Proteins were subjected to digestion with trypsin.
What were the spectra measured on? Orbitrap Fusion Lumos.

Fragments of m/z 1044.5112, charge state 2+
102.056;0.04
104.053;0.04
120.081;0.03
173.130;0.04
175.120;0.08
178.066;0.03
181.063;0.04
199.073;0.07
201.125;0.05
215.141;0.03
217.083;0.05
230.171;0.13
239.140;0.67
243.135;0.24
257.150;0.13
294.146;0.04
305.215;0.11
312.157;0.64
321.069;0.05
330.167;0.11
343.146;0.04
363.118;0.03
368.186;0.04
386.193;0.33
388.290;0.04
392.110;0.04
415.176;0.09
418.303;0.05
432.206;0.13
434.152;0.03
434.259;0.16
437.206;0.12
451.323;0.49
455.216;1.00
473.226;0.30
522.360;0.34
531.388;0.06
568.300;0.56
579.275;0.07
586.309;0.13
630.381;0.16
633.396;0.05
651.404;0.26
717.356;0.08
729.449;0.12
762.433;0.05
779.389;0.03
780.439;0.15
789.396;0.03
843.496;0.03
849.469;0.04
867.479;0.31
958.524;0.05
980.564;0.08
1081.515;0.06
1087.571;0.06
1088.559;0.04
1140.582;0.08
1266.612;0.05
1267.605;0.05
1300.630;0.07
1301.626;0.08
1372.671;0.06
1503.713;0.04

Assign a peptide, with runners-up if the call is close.
* (ac)-TLESIMAC(cam)C(cam)LSEEAK(tmtpro), very high, 99%

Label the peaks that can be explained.
102.056  Imm-E
104.053  Imm-M
173.130  SI-28 internal
199.073  ES-18 internal
201.125  SI internal
215.141  LE-28 internal
217.083  ES internal
239.140  b2-18
243.135  LE internal
257.150  b2
305.215  intact tag
312.157  LES-18 internal
321.069  C(cam)C(cam) internal
330.167  LES internal
363.118  MAC(cam) internal
368.186  b3-18
386.193  b3
392.110  AC(cam)C(cam) internal
434.152  C(cam)C(cam)L internal
451.323  y1
455.216  b4-18
473.226  b4
522.360  y2
568.300  b5-18
586.309  b5
633.396  y3-18
651.404  y3
717.356  b6
762.433  y4-18
780.439  y4
849.469  y5-18
867.479  y5
980.564  y6
1140.582  y7
1300.630  y8
1301.626  y8 M+1

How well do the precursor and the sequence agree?
Referenced to the computed m/z of 1044.5028, the error is +8.1 ppm.

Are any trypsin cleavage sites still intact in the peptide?
Zero.

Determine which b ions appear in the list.
b2, b3, b4, b5 and b6.

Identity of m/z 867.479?
Assignment for m/z 867.479: y5, i.e. the last 5 residues (SEEAK), charge 1+.